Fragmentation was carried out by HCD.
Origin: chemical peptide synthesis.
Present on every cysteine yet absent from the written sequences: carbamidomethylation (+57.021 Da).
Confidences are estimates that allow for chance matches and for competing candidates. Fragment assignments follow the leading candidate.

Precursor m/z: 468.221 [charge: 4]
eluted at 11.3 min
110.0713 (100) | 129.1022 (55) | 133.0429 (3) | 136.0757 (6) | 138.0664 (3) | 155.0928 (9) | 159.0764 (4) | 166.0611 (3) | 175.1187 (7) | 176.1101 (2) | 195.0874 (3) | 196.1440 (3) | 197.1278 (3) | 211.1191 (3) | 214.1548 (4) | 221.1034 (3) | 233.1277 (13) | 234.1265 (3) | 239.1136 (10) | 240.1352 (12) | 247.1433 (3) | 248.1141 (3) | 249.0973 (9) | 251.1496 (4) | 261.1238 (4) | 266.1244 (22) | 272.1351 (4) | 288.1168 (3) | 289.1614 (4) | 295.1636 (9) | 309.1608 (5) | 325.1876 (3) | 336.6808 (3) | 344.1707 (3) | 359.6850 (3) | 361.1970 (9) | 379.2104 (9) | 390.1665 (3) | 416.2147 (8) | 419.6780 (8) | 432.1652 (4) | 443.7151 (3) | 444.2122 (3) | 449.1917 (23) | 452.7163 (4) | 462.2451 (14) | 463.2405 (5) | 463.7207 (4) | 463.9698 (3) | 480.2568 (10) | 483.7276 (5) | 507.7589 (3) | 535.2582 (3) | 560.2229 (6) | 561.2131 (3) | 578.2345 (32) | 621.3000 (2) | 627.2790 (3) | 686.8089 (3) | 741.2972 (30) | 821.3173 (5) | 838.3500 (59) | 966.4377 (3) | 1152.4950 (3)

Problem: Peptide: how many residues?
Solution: Number of residues: 15.

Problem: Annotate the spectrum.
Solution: 175.12 is y1, 289.16 is y2, 449.19 is y3, 578.23 is y4, 741.30 is y5, 838.35 is y6, 419.68 is y6++, 966.44 is y7, 483.73 is y7++, 627.28 is y10++, 266.12 is b2, 379.21 is b3, 480.26 is b4, 309.16 is b5++, 359.69 is b6++, 452.72 is b8++, 272.14 is y2-NH3, 432.17 is y3-NH3, 560.22 is y4-H2O, 561.21 is y4-NH3, 821.32 is y6-NH3, 686.81 is y11-H2O++, 248.11 is b2-H2O, 249.10 is b2-NH3, 361.20 is b3-H2O, 462.25 is b4-H2O, 443.72 is b8-H2O++, 507.76 is b9-H2O++, 463.72 is p-H2O++++, 159.08 is internal TG, 211.12 is internal TH-CO, 221.10 is internal TH-H2O, 233.13 is internal PY-CO, 239.11 is internal TH, 261.12 is internal PY, 288.12 is internal TGE, 390.17 is internal PYE, 416.21 is internal TGEK, 110.07 is imm(H), 133.04 is imm(C(cam)), 136.08 is imm(Y), 463.97 is p-H2O++++ isotope

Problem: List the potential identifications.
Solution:
1. HQITHTGEKPYECNR (99%)

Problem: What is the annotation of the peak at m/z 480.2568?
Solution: The peak at m/z 480.2568 is assigned to b4, which represents the first 4 residues (HQIT), charge 1+.

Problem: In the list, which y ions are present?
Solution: y1, y2, y3, y4, y5, y6, y7 and y10.